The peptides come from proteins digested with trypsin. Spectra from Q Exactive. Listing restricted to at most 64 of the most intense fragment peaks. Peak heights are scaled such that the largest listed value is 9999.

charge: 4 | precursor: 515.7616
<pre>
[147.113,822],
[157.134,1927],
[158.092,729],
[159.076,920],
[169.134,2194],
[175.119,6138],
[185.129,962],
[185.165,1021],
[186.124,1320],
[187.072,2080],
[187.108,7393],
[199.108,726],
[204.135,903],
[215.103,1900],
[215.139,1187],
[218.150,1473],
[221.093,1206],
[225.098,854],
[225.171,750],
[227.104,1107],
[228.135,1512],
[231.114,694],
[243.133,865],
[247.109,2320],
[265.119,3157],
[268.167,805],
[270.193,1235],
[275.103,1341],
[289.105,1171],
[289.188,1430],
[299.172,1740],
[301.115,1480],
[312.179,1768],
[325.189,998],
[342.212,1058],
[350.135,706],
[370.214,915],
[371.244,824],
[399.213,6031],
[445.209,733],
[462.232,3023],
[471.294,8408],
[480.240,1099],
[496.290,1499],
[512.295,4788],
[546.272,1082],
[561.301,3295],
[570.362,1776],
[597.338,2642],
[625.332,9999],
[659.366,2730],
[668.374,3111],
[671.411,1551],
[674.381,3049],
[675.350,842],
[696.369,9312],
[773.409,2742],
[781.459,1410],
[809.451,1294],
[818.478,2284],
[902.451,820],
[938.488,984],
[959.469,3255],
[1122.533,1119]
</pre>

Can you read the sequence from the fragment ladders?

The neutral mass of the precursor (m/z 515.7616, 4+) is 2059.017 Da.

y series, read from the C-terminus, beginning at water plus a proton (19.018):
y1 175.119: +156.101 = R
y2 312.179: +137.060 = H
y3 399.213: +87.034 = S
y4 512.295: +113.082 = L/I
y5 659.366: +147.071 = F
y6 773.409: +114.043 = N
y7 902.451: +129.042 = E
y8 959.469: +57.018 = G
y9 1122.533: +163.064 = Y
What remains between the final y ion and the whole peptide (MH+)? 937.49 = unidentified residues

The b-ion series, read from the N-terminus, with a start of 1.007 (one proton):
b2 270.193: +269.186 = a mass that would fit L/I + R
b4 496.290: +226.097 = a mass that would fit E + P
b5 625.332: +129.042 = E
b6 696.369: +71.037 = A
b7 809.451: +113.082 = L/I
b8 938.488: +129.037 = E

Together the steps give <269.186><226.097>EALEYGENFLSHR, with each open stretch written as its mass. L stands for leucine or isoleucine, which have the same mass.

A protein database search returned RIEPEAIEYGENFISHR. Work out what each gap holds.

269.186: RI, 269.185 by calculation
226.097: EP, 226.095 by calculation
Whole peptide: calculated 2059.012 Da, measured 2059.017.

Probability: 99%
Fragment assignments: 157.134: internal-AI-CO, 158.092: y1-NH3, 159.076: internal-GE-CO, 175.119: y1, 185.129: internal-AI, 187.072: internal-GE, 199.108: internal-EP-CO, 215.139: internal-IE-CO, 221.093: internal-YG, 225.098: internal-SH, 227.104: internal-EP, 243.133: internal-IE, 270.193: b2, 301.115: internal-GEN, 312.179: y2, 350.135: internal-EYG, 371.244: a3, 399.213: y3, 480.240: y8^2, 496.290: b4, 512.295: y4, 597.338: a5, 625.332: b5, 659.366: y5, 668.374: a6, 696.369: b6, 773.409: y6, 781.459: a7, 809.451: b7, 902.451: y7, 938.488: b8, 959.469: y8, 1122.533: y9